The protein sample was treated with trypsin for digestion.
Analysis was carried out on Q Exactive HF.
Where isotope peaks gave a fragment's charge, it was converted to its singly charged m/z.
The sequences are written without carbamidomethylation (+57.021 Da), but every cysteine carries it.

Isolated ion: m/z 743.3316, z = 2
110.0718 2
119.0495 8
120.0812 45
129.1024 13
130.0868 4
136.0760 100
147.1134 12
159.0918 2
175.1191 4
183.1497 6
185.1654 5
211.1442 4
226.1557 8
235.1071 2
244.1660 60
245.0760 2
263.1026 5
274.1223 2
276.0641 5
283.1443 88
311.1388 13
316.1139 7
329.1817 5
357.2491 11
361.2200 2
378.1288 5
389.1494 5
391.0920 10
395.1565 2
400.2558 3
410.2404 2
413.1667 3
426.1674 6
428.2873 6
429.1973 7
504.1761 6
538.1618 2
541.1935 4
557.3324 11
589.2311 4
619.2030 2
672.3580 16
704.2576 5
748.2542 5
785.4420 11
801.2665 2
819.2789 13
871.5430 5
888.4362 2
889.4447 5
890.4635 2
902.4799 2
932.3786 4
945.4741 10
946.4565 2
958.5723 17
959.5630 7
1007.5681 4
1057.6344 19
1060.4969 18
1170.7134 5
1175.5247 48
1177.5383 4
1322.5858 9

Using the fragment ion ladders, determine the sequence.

The precursor, m/z 743.3316 with charge state 2+, has neutral mass 1484.649 Da.

For the y series, read from the C-terminus and start from water plus a proton (19.018):
y1 147.1134: +128.0956 = K
y2 244.1660: +97.0526 = P
y3 357.2491: +113.0831 = L/I
y4 428.2873: +71.0382 = A
y5 557.3324: +129.0451 = E
y6 672.3580: +115.0256 = D
y7 785.4420: +113.0840 = L/I
y8 945.4741: +160.0321 = C(+57.02)
y9 1060.4969: +115.0228 = D
y10 1175.5247: +115.0278 = D
y11 1322.5858: +147.0611 = F
From: last y ion; to: whole peptide (MH+); difference: 163.07 = Y

b series, reading in from the N-terminus, initial value a proton (1.007):
b2 311.1388: +310.1315 = a gap, perhaps F + Y
b3 426.1674: +115.0286 = D
b4 541.1935: +115.0261 = D

The peptide in the match is YFDDCIDEALPK, at 1484.649 Da by calculation. These steps cannot tell L from I.

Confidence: 0.99
Peak identities:
120.0812	imm. F
129.1024	y(1)-H2O+
130.0868	y(1)-NH3+
136.0760	imm. Y
147.1134	y(1)+
183.1497	LP-CO internal
211.1442	LP internal
226.1557	y(2)-H2O+
235.1071	FD-CO internal
244.1660	y(2)+
245.0760	DE internal
263.1026	FD internal
274.1223	CI internal
276.0641	DC internal
283.1443	a(2)+
311.1388	b(2)+
316.1139	DEA internal
357.2491	y(3)+
378.1288	FDD internal
389.1494	DCI internal
391.0920	DDC internal
426.1674	b(3)+
428.2873	y(4)+
429.1973	IDEA internal
504.1761	DDCI internal
538.1618	FDDC internal
541.1935	b(4)+
557.3324	y(5)+
672.3580	y(6)+
785.4420	y(7)+
945.4741	y(8)+
1060.4969	y(9)+
1175.5247	y(10)+
1322.5858	y(11)+